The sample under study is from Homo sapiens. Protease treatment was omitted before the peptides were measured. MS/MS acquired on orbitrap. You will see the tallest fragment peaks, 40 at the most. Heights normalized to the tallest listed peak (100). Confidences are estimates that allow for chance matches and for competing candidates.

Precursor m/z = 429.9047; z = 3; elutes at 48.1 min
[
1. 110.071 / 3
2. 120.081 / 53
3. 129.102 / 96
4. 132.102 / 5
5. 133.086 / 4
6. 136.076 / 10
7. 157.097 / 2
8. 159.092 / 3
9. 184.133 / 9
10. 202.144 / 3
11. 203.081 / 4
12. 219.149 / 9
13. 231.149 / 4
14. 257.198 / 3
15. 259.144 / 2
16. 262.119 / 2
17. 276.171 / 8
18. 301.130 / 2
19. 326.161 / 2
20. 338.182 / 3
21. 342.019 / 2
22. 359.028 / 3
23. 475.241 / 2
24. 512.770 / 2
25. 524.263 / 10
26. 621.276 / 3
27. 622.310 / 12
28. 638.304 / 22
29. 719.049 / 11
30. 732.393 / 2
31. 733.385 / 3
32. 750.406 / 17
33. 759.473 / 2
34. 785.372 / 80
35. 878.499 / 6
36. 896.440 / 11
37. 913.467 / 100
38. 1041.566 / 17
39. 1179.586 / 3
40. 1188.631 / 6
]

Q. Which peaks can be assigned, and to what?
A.
y2 338.182
y3 524.263
y4 638.304
y5 785.372
y6 913.467
y7 1041.566
y8 1188.631
y4-NH3 621.276
y6-NH3 896.440
y7-NH3^2 512.770
a2 219.149
int(KK) 257.198
int(FN) 262.119
int(FK) 276.171
int(NW) 301.130
immonium F 120.081
immonium Y 136.076
immonium W 159.092

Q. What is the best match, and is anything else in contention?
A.
1. VFKKFNWRY, 0.99

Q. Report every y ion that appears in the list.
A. y2, y3, y4, y5, y6, y7 and y8.

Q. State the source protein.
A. SWI/SNF-related matrix-associated actin-dependent regulator of chromatin subfamily A member 5 (SMARCA5, O60264), residues 296 to 304.